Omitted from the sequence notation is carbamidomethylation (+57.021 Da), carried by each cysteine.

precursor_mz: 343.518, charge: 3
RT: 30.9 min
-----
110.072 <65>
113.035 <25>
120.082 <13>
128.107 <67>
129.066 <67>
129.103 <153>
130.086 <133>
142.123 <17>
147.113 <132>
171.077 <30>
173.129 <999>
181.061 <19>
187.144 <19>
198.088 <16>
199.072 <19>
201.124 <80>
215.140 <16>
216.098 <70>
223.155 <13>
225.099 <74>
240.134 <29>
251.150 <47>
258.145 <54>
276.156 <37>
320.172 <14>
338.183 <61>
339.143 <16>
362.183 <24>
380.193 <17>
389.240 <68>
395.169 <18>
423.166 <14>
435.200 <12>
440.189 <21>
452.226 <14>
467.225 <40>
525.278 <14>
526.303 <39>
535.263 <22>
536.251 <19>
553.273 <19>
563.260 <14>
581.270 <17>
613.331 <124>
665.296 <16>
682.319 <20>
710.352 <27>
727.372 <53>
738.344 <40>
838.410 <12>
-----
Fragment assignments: y1 at 147.113 | y2 at 276.156 | y3 at 389.240 | y4 at 526.303 | y5 at 613.331 | y6 at 727.372 | b2 at 201.124 | y1-H2O at 129.103 | y1-NH3 at 130.086 | y2-H2O at 258.145 | y6-NH3 at 710.352 | a2 at 173.129 | int. LT-CO at 187.144 | int. TN-H2O at 198.088 | int. LT at 215.140 | int. TN at 216.098 | int. HL-CO at 223.155 | int. SH at 225.099 | int. HL at 251.150 | int. SHL-H2O at 320.172 | int. SHL at 338.183 | int. NSH at 339.143 | int. HLE-H2O at 362.183 | int. HLE at 380.193 | int. TNSH at 440.189 | int. NSHL at 452.226 | int. SHLE at 467.225 | H immonium at 110.072
Best hit: SLTNSHLEK [99%]
Chemical formula: C43H73N13O16 | Matched intensity: 82% | Bonds covered: 7 of 8 | Protein: Sodium-coupled neutral amino acid symporter 1 (SLC38A1, Q9H2H9) | Position in protein: 52-60 | Species: Homo sapiens | Residues whose order the peaks leave open: S1-L2

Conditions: Sample origin: Homo sapiens. Proteins were cut into peptides with trypsin. Fragmented using HCD.